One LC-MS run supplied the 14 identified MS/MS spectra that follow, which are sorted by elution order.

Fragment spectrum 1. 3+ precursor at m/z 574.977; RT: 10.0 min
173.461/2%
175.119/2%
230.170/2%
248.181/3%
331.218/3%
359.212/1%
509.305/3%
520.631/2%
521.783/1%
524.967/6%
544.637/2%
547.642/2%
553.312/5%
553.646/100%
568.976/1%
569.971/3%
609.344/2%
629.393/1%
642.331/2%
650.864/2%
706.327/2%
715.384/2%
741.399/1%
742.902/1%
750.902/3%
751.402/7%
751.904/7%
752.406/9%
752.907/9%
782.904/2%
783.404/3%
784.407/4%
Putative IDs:
1) [TMT6plex]-EM[Oxidation]AEVSGQNK[TMT6plex]R (90%)
Elemental formula: C65[13C]8H125N19[15N]2O24S
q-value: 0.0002
Observed mass: 1721.909 Da
Matched peaks:
  175.119 y1
  230.170 cleaved tag
  331.218 a1
  359.212 b1
  509.305 y7++
  553.646 parent-CH4SO+++
  568.976 parent-H2O+++
  609.344 y9++
  629.393 y3-NH3
  642.331 b4-CH4SO
  706.327 b4
  741.399 b5-CH4SO

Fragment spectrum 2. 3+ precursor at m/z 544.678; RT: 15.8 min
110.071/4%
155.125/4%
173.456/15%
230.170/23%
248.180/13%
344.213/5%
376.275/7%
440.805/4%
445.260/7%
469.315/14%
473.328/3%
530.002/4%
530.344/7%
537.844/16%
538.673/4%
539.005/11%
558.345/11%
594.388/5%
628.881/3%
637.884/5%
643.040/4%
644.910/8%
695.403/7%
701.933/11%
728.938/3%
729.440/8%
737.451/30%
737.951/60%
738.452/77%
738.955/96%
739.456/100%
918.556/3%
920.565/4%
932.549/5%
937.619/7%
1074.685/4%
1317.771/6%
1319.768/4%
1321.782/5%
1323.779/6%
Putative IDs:
1) [TMT6plex]-NTIHGFK[TMT6plex]K[TMT6plex] (99%)
Elemental formula: C67[13C]12H129N16[15N]3O17
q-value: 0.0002
Observed mass: 1631.012 Da
Matched peaks:
  110.071 Imm-H
  230.170 cleaved tag
  344.213 b1
  376.275 y1
  440.805 y3++
  445.260 b2
  469.315 y4++
  530.344 a3
  537.844 y5++
  538.673 parent-H2O+++
  539.005 parent-NH3+++
  558.345 b3
  594.388 y6++
  628.881 b7++
  644.910 y7++
  695.403 b4
  937.619 y4
  1074.685 y5

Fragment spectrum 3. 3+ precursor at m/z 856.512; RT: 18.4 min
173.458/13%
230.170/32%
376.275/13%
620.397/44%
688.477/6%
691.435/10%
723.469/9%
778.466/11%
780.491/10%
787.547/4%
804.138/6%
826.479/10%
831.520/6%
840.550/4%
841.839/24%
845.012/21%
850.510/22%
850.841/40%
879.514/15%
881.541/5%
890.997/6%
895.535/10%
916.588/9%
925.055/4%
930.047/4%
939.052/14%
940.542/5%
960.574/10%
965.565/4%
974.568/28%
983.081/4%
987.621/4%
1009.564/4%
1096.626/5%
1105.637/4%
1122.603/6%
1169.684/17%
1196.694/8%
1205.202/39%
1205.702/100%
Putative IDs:
1) [TMT6plex]-TK[TMT6plex]VEATK[TMT6plex]NETSAPFK[TMT6plex] (99%)
Elemental formula: C104[13C]16H199N23[15N]4O33
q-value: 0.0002
Observed mass: 2566.514 Da
Matched peaks:
  230.170 cleaved tag
  376.275 y1
  620.397 y3
  688.477 b2
  691.435 y4
  723.469 b7++
  778.466 y5
  780.491 b8++
  787.547 b3
  826.479 y11++
  845.012 b9++
  850.510 parent-H2O+++
  850.841 parent-NH3+++
  879.514 y6
  890.997 y12++
  895.535 b10++
  916.588 b4
  930.047 b11-H2O++
  939.052 b11++
  965.565 b12-H2O++
  974.568 b12++
  987.621 b5
  1096.626 b14++
  1122.603 y8

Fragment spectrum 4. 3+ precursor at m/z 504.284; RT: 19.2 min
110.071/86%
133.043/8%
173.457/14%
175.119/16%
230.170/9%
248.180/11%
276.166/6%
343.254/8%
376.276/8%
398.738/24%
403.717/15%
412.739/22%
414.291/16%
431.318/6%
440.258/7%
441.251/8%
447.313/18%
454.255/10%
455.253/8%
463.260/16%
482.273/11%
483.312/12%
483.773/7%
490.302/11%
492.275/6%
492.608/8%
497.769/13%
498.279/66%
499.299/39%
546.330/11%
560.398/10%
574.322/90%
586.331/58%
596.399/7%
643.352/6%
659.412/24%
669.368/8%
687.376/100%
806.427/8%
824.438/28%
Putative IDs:
1) [TMT6plex]-LAC[Carbamidomethyl]IHTSPLNR (99%)
Elemental formula: C62[13C]4H112N19[15N]O18S
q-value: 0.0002
Observed mass: 1509.830 Da
Matched peaks:
  110.071 Imm-H
  133.043 Imm-C(cam)
  175.119 y1
  230.170 cleaved tag
  343.254 b1
  403.717 y7-H2O++
  412.739 b5++
  414.291 b2
  454.255 b6-H2O++
  463.260 b6++
  482.273 y4-NH3
  497.769 b7-H2O++
  498.279 parent-H2O+++
  499.299 y4
  546.330 a3
  574.322 b3
  586.331 y5
  669.368 y6-H2O
  687.376 y6
  806.427 y7-H2O
  824.438 y7

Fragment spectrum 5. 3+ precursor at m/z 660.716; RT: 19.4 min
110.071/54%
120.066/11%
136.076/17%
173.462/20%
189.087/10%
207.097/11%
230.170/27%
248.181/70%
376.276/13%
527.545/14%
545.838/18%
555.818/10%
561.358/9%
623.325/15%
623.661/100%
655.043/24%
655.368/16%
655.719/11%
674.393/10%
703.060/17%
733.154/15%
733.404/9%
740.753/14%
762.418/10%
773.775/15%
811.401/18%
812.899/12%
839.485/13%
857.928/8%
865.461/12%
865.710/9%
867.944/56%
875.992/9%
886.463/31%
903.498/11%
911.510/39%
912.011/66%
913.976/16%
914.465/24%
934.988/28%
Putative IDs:
1) [TMT6plex]-NFK[TMT6plex]LEQEQEK[TMT6plex] (90%)
Elemental formula: C80[13C]12H149N18[15N]3O26
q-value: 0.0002
Observed mass: 1979.126 Da
Matched peaks:
  230.170 cleaved tag
  376.276 y1
  545.838 b5++
  655.043 parent-NH3+++
  674.393 b7++
  762.418 y4

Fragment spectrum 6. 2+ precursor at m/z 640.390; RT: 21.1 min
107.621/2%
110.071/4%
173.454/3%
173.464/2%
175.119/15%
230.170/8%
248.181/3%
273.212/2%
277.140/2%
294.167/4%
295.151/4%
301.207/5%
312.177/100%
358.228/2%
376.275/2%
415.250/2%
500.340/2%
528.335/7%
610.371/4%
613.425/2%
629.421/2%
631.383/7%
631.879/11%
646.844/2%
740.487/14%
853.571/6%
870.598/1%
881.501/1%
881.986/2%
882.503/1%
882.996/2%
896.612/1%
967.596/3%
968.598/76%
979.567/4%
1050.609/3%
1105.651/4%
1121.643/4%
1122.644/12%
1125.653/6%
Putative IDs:
1) [TMT6plex]-AGGLLVIDHR (99%)
Elemental formula: C54[13C]4H99N16[15N]O15
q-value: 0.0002
Observed mass: 1278.765 Da
Matched peaks:
  110.071 Imm-H
  175.119 y1
  230.170 cleaved tag
  273.212 a1
  294.167 y2-H2O
  295.151 y2-NH3
  301.207 b1
  312.177 y2
  358.228 b2
  415.250 b3
  500.340 a4
  528.335 b4
  631.383 parent-H2O++
  631.879 parent-NH3++
  740.487 b6
  853.571 b7
  968.598 b8
  979.567 y9
  1105.651 b9

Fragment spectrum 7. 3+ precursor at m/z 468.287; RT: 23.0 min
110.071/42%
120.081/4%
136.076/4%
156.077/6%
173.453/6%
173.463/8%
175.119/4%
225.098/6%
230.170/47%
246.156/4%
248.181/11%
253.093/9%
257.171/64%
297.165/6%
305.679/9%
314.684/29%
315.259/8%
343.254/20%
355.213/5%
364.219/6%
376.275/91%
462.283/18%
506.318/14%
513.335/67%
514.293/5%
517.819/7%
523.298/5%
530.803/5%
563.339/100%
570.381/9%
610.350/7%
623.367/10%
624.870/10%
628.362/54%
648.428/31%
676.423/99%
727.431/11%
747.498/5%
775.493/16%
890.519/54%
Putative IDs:
1) [TMT6plex]-LYGLVDHK[TMT6plex] (99%)
Elemental formula: C60[13C]8H109N13[15N]2O16
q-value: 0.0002
Observed mass: 1401.839 Da
Matched peaks:
  110.071 Imm-H
  136.076 Imm-Y
  225.098 int. DH-CO
  230.170 cleaved tag
  253.093 int. DH
  257.171 y2++
  305.679 y3-H2O++
  314.684 y3++
  315.259 a1
  343.254 b1
  355.213 y4-H2O++
  364.219 y4++
  376.275 y1
  462.283 parent-H2O+++
  506.318 b2
  513.335 y2
  514.293 b7++
  530.803 y7++
  563.339 b3
  610.350 y3-H2O
  628.362 y3
  648.428 a4
  676.423 b4
  727.431 y4
  747.498 a5
  775.493 b5
  890.519 b6

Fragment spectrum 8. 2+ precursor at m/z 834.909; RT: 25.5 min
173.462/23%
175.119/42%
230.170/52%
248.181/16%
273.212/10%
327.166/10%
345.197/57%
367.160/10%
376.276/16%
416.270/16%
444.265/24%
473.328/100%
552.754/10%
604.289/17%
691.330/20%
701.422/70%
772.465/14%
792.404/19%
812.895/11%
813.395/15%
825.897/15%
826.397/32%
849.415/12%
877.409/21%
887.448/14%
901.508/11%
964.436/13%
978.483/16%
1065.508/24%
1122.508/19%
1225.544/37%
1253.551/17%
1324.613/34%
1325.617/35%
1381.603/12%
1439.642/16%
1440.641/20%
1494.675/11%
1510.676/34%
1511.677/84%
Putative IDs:
1) [TMT6plex]-DVC[Carbamidomethyl]SWSTGMQLR (99%)
Elemental formula: C67[13C]4H114N19[15N]O22S2
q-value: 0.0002
Observed mass: 1667.803 Da
Matched peaks:
  175.119 y1
  230.170 cleaved tag
  345.197 b1
  416.270 a2
  444.265 b2
  604.289 b3
  691.330 b4
  792.404 y7
  825.897 parent-H2O++
  826.397 parent-NH3++
  849.415 a5
  877.409 b5
  964.436 b6
  978.483 y8
  1122.508 b8
  1225.544 y10
  1253.551 b9
  1324.613 y11
  1325.617 y11 13C
  1381.603 b10
  1494.675 b11

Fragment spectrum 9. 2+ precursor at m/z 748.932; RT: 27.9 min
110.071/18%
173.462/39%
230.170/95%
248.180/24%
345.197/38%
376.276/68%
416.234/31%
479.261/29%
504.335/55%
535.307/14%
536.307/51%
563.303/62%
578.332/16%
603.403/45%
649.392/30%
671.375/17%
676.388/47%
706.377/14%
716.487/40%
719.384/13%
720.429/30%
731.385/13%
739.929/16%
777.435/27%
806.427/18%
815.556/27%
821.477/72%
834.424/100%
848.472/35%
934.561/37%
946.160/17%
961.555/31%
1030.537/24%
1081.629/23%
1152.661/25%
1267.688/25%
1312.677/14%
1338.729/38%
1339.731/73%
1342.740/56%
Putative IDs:
1) [TMT6plex]-DAFITAIC[Carbamidomethyl]K[TMT6plex] (99%)
Elemental formula: C62[13C]8H115N13[15N]2O18S
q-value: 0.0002
Observed mass: 1495.849 Da
Matched peaks:
  230.170 cleaved tag
  345.197 b1
  376.276 y1
  416.234 b2
  535.307 a3
  536.307 y2
  563.303 b3
  649.392 y3
  676.388 b4
  720.429 y4
  739.929 parent-H2O++
  777.435 b5
  821.477 y5
  848.472 b6
  934.561 y6
  961.555 b7
  1081.629 y7
  1152.661 y8

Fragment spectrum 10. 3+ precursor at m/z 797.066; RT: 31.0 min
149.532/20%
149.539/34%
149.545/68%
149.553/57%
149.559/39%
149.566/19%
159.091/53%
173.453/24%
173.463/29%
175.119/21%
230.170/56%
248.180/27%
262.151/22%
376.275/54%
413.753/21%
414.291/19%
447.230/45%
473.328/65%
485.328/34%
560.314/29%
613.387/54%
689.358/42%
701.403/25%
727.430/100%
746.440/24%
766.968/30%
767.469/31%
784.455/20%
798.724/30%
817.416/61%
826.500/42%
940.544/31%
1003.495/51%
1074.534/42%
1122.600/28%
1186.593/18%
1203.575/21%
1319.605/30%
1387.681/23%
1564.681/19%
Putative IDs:
1) [TMT6plex]-ALAQNVNMDEAWQELGQSR (99%)
Elemental formula: C98[13C]4H162N29[15N]O34S
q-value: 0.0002
Observed mass: 2388.176 Da
Matched peaks:
  159.091 Imm-W
  175.119 y1
  230.170 cleaved tag
  262.151 y2
  414.291 b2
  447.230 y4
  485.328 b3
  560.314 y5
  613.387 b4
  689.358 y6
  727.430 b5
  817.416 y7
  826.500 b6
  940.544 b7
  1003.495 y8
  1074.534 y9
  1203.575 y10

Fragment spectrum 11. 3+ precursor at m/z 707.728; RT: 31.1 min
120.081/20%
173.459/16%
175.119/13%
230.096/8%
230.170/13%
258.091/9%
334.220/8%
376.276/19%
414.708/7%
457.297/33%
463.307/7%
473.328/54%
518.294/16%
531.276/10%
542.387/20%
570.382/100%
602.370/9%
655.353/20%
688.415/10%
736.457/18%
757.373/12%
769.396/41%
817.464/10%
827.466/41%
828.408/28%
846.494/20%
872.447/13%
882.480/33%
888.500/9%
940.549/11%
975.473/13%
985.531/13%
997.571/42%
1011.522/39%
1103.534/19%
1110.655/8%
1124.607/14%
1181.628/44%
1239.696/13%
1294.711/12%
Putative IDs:
1) [TMT6plex]-LNIPC[Carbamidomethyl]LGLEINHTIER (99%)
Elemental formula: C90[13C]4H158N25[15N]O27S
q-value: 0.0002
Observed mass: 2120.162 Da
Matched peaks:
  175.119 y1
  230.096 int. PC[Carbamidomethyl]-CO
  230.170 cleaved tag
  258.091 int. PC[Carbamidomethyl]
  457.297 b2
  518.294 y4
  542.387 a3
  570.382 b3
  655.353 y5
  769.396 y6
  827.466 b5
  882.480 y7
  940.549 b6
  997.571 b7
  1011.522 y8
  1110.655 b8
  1124.607 y9
  1181.628 y10
  1239.696 b9
  1294.711 y11

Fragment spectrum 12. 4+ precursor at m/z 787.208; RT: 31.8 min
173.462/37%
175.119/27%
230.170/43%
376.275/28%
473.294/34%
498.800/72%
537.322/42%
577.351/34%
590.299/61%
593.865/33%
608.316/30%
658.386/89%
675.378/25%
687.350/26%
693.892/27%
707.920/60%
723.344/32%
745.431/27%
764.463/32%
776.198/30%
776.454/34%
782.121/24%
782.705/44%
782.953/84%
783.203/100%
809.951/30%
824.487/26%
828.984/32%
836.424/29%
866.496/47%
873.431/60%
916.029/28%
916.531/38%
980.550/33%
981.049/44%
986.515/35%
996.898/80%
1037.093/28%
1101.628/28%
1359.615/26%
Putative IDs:
1) [TMT6plex]-K[TMT6plex]TQEQLEVLESLK[TMT6plex]QELATSQR (90%)
Elemental formula: C128[13C]12H240N33[15N]3O44
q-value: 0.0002
Observed mass: 3144.803 Da
Matched peaks:
  175.119 y1
  230.170 cleaved tag
  473.294 b4++
  537.322 b5++
  593.865 b6++
  658.386 b7++
  675.378 y6
  707.920 b8++
  745.431 y11++
  764.463 b9++
  782.705 parent-H2O++++
  782.953 parent-NH3++++
  783.203 parent-NH3++++ 13C
  809.951 y12++
  824.487 b15+++
  828.984 b10++
  866.496 y13++
  916.029 y14++
  916.531 y14++ 13C
  980.550 y15++
  981.049 y15++ 13C
  1037.093 y16++

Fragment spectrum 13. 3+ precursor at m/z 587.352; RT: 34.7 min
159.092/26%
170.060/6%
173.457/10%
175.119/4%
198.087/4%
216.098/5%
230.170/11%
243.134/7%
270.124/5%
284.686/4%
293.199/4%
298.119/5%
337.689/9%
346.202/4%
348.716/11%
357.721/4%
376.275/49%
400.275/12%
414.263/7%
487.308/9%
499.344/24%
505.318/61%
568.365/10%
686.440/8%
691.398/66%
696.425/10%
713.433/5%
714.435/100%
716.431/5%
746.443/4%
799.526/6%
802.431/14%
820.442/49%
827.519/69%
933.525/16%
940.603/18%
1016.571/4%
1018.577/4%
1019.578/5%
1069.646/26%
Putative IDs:
1) [TMT6plex]-GLVSQLLEWEK[TMT6plex] (99%)
Elemental formula: C76[13C]8H136N16[15N]2O22
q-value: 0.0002
Observed mass: 1759.034 Da
Matched peaks:
  159.092 Imm-W
  198.087 int. SQ-H2O
  216.098 int. SQ
  230.170 cleaved tag
  243.134 int. LE
  337.689 y3-NH3++
  346.202 y3++
  376.275 y1
  400.275 b2
  487.308 y2-H2O
  499.344 b3
  505.318 y2
  568.365 b4-H2O
  686.440 a5
  691.398 y3
  696.425 b5-H2O
  714.435 b5
  799.526 a6
  802.431 y4-H2O
  820.442 y4
  827.519 b6
  933.525 y5
  940.603 b7
  1069.646 b8

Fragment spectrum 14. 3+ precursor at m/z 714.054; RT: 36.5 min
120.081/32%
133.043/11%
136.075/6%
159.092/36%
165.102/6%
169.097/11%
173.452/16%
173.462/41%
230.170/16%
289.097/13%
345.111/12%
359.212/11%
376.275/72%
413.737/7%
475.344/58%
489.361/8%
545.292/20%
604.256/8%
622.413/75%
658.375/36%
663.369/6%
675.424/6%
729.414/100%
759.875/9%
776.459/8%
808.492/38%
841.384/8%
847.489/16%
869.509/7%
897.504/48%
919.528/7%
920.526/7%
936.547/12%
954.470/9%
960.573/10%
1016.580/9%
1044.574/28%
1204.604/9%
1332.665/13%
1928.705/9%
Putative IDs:
1) [TMT6plex]-EWIAPAFC[Carbamidomethyl]QWFVK[TMT6plex] (99%)
Elemental formula: C99[13C]8H152N20[15N]2O22S
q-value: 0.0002
Observed mass: 2139.140 Da
Matched peaks:
  120.081 Imm-F
  133.043 Imm-C(cam)
  159.092 Imm-W
  169.097 int. AP
  230.170 cleaved tag
  289.097 int. C[Carbamidomethyl]Q
  359.212 b1
  376.275 y1
  475.344 y2
  545.292 b2
  604.256 int. PAFC[Carbamidomethyl]Q
  622.413 y3
  658.375 b3
  729.414 b4
  808.492 y4
  869.509 a6
  897.504 b6
  919.528 y5-NH3
  920.526 y5-NH3 13C
  936.547 y5
  1016.580 a7
  1044.574 b7
  1204.604 b8
  1332.665 b9

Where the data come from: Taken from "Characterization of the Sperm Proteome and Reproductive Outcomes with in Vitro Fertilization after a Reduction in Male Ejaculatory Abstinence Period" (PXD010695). The material is from Homo sapiens. Conditions of this sample: material: sperm from semen; clinical group: normal. The enzyme used for digestion was trypsin. The instrument was Orbitrap Fusion, and the fragmentation method was HCD.